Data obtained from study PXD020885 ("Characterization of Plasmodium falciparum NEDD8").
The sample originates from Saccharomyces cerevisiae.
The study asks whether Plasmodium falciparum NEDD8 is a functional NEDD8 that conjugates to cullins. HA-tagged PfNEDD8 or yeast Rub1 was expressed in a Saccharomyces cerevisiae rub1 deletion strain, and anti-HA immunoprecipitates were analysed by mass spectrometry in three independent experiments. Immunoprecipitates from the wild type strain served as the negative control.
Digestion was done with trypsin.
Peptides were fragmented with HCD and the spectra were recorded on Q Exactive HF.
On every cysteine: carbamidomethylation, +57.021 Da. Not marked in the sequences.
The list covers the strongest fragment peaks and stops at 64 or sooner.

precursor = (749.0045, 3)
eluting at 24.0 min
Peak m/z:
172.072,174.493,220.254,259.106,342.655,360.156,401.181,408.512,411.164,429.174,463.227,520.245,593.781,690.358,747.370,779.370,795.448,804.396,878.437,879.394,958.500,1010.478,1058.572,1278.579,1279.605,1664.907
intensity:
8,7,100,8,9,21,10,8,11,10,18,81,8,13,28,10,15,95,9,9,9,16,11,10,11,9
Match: (pyro)-QFTSSSSMKGSCGIGGGIGGGSSR
Posterior probability: 0.90
Competing matches: none
Elemental formula: C89H145N29O35S2
Precursor mass error: +0.8 ppm
Intensity explained: 53%
Cleavages seen: 8 of 23
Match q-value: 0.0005
Measured neutral mass: 2243.992 Da
Order not shown by the fragments: Q1-F2, S4-K9, G10-I14, G17-I18, G20-R24
Peaks accounted for:
172.072  int. GGG
259.106  b2
360.156  b3
429.174  b4-18
463.227  y5
520.245  y6
690.358  y8
747.370  y9
804.396  y10
1278.579  y15